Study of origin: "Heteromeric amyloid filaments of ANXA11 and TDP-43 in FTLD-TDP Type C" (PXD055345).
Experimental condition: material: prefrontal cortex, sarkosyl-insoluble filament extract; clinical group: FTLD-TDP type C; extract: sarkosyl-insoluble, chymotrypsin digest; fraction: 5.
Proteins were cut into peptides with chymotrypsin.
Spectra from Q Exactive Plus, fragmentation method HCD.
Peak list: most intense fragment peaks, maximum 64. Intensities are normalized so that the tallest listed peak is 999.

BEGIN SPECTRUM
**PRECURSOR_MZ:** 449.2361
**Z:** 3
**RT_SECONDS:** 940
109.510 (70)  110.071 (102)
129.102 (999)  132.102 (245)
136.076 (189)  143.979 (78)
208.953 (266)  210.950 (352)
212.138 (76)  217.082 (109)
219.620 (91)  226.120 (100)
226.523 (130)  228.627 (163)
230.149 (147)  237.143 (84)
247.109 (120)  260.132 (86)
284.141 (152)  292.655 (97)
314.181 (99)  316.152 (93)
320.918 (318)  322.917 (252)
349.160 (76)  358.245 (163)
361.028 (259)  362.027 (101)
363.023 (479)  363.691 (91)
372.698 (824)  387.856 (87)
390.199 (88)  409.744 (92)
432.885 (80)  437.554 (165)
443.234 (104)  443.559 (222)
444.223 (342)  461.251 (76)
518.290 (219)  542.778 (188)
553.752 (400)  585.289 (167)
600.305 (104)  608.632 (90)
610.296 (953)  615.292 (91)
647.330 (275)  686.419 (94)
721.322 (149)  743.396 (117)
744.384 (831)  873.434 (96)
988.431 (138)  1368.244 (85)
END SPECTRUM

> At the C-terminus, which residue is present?
Leucine or isoleucine, written L/I.

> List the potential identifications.
KTKDEPQ[+0.9840]RETL, 0.98

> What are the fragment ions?
y1+ at 132.102 | y4+ at 518.290 | y5+ at 647.330 | y6+ at 744.384 | y6++ at 372.698 | y7+ at 873.434 | b2+ at 230.149 | b3+ at 358.245 | b4++ at 237.143 | y6-H2O++ at 363.691 | y10-H2O++ at 600.305 | b2-H2O+ at 212.138 | b4-NH3++ at 228.627 | b5-NH3+ at 585.289 | b5-H2O++ at 292.655 | prec-H2O+++ at 443.234 | prec-NH3+++ at 443.559